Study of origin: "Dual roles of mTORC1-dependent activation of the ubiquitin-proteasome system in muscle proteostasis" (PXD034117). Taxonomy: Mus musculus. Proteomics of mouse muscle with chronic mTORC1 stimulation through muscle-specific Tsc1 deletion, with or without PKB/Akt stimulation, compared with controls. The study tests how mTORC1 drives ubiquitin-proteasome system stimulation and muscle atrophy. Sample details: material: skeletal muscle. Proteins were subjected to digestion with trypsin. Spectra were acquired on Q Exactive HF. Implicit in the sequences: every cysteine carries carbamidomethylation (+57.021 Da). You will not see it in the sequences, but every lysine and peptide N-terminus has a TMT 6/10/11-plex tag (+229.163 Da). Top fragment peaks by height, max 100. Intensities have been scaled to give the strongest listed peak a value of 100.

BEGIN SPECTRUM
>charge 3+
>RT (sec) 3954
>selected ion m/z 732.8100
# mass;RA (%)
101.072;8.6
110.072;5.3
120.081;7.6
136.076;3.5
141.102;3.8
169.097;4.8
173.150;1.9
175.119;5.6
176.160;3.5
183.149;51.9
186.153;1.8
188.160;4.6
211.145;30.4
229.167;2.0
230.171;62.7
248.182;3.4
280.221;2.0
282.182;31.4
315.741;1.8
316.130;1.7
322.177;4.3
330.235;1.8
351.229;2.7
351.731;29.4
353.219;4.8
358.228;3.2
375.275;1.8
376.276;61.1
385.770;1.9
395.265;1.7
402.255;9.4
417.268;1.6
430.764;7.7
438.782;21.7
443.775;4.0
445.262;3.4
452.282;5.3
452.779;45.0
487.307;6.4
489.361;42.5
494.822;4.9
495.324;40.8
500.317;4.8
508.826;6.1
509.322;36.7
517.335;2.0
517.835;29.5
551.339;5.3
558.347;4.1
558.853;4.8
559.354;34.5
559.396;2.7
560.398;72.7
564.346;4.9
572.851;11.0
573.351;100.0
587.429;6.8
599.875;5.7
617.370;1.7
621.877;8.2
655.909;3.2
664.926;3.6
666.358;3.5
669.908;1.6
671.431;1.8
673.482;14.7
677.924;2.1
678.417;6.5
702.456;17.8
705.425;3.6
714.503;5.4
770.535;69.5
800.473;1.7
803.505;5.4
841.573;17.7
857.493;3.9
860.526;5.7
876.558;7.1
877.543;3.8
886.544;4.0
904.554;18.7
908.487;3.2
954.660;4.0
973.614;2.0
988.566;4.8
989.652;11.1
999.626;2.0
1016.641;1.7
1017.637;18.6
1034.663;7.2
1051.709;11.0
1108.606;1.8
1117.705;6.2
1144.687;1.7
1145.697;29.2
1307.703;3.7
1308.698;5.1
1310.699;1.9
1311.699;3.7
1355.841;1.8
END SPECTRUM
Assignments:
ion	m/z
y1 +K	376.276
y2 +L	489.361
y3 +A	560.398
y4 +I	673.482
y5 +P	770.535
y5(2+)	385.770
y6 +A	841.573
y7 +L	954.660
y8 +P	1051.709
b1 +K	587.429
b2 +D	702.456
b2(2+)	351.731
b3 +T	803.505
b3(2+)	402.255
b4 +T	904.554
b4(2+)	452.779
b5 +L	1017.637
b5(2+)	509.322
b6 +Q	1145.697
b6(2+)	573.351
b7(2+) +P	621.877
b8 +L	1355.841
b8(2+)	678.417
b4-H2O	886.544
b4-H2O(2+)	443.775
b5-H2O	999.626
b5-H2O(2+)	500.317
b6-H2O(2+)	564.346
b8-NH3(2+)	669.908
b9-NH3(2+)	705.425
a4	876.558
a6	1117.705
int. AP-CO	141.102
int. AP	169.097
int. PL-CO	183.149
int. PL	211.145
int. PLA	282.182
int. APIA	353.219
int. LAPI	395.265
immonium Q	101.072
cleaved tag	230.171
Putative peptide: KDTTLQPLAPIALK (confidence 90%)
Theoretical neutral mass: 2195.3862 Da
Error: +10.0 ppm
Matched intensity: 72%
Bond coverage: 13 of 13
Source protein: Nascent polypeptide-associated complex subunit alpha, muscle-specific form (Naca, P70670)
Position in protein: 504-517
Taxon: Mus musculus
Looks chimeric with: QSILEGLSFSR/2 at m/z 733.42, with y1 175.119, b2 445.262, b3 558.347, y6 666.358, b4 671.431, b5 800.473, b6 857.493, y8 908.487, y10 1108.606